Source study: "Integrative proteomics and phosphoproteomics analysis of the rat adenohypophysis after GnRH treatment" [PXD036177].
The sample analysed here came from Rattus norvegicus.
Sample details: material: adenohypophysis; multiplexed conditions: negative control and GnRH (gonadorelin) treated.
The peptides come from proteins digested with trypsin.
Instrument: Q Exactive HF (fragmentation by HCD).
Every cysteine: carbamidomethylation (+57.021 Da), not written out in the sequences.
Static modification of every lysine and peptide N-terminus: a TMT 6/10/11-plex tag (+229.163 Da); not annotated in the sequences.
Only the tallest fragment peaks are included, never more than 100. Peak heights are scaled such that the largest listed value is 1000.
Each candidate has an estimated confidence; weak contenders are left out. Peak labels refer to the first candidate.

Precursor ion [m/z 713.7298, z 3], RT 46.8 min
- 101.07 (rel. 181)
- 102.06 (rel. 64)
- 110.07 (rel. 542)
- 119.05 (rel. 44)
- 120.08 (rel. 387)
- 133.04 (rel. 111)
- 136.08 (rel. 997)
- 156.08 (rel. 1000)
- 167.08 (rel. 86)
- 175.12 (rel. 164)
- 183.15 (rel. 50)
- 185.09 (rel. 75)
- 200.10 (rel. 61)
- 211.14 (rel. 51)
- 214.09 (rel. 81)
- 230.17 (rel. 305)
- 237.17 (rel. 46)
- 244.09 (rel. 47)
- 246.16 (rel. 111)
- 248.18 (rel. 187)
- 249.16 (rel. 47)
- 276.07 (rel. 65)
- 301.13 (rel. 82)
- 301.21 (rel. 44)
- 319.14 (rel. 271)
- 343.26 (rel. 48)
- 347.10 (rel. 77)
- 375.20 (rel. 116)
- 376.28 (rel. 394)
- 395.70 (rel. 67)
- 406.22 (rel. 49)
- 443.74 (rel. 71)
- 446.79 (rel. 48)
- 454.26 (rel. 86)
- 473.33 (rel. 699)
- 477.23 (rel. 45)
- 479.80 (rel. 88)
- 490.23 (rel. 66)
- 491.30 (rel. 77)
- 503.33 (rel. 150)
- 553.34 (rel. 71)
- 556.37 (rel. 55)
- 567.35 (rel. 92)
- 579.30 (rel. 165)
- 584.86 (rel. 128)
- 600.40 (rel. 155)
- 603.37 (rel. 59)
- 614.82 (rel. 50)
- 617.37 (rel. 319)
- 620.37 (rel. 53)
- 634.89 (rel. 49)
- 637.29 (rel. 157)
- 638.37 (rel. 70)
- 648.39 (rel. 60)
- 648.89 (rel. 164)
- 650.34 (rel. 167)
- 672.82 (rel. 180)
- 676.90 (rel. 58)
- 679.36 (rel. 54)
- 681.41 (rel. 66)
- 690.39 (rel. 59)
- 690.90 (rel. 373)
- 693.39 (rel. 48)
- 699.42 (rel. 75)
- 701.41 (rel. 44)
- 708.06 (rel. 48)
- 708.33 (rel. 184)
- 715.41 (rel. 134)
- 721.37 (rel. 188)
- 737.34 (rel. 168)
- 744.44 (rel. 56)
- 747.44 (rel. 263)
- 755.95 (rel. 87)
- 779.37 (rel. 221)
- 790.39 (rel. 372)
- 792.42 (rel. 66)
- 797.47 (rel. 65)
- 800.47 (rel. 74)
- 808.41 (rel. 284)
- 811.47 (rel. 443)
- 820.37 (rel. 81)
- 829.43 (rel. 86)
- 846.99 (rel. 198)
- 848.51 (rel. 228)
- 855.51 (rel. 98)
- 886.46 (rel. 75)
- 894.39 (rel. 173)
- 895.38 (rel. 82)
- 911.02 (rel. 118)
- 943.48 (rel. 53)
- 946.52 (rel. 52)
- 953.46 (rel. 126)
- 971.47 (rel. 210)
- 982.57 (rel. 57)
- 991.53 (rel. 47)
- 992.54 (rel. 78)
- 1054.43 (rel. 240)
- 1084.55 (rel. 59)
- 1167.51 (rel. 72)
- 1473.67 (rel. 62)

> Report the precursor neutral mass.
It is 2138.168 Da, since (m/z − 1.00728) × 3 gives that value.

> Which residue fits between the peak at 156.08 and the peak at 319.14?
A difference of 163.06 is observed; it matches tyrosine (Y), residue mass 163.06.

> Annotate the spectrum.
y1 156.08
y2 319.14
b1 343.26
b4²⁺ 479.80
b5²⁺ 553.34
b6²⁺ 617.37
b7²⁺ 690.90
b8²⁺ 747.44
b9²⁺ 811.47
b10²⁺ 846.99
b11²⁺ 911.02
y2-H2O 301.13
precursor-NH3³⁺ 708.06
Imm-Q 101.07
Imm-E 102.06
Imm-H 110.07
Imm-F 120.08
Imm-Y 136.08
cleaved tag 230.17

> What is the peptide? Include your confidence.
IKEEFQFLQAQYH - 0.99

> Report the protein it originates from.
Transducin-like enhancer protein 4 (Tle4, Q07141), residues 35 to 47 (other genes whose proteins hold it: 2).

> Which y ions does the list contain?
y1 and y2.